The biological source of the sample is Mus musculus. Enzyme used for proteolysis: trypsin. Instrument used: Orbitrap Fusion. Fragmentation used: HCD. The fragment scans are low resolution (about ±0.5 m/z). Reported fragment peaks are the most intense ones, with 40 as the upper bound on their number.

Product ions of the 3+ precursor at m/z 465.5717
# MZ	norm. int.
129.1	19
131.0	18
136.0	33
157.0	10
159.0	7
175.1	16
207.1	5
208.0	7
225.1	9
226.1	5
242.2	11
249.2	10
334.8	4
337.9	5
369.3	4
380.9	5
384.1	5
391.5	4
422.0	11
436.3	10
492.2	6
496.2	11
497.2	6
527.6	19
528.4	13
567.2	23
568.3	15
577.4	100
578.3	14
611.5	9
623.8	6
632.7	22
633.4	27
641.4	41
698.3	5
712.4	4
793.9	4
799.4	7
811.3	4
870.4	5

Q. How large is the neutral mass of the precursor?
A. Evaluating 3 × (m/z − 1.00728) gives 1393.693 Da.

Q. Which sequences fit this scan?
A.
#1 LQVSREDAGTYR, 99%

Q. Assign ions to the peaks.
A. 136.0: imm(Y) | 157.0: y1-H2O | 175.1: y1 | 225.1: b2-NH3 | 242.2: b2 | 496.2: y4 | 527.6: y9++ | 567.2: y5 | 577.4: y10++ | 641.4: y11++ | 811.3: y7

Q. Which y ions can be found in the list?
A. y1, y4, y5, y7, y9, y10 and y11.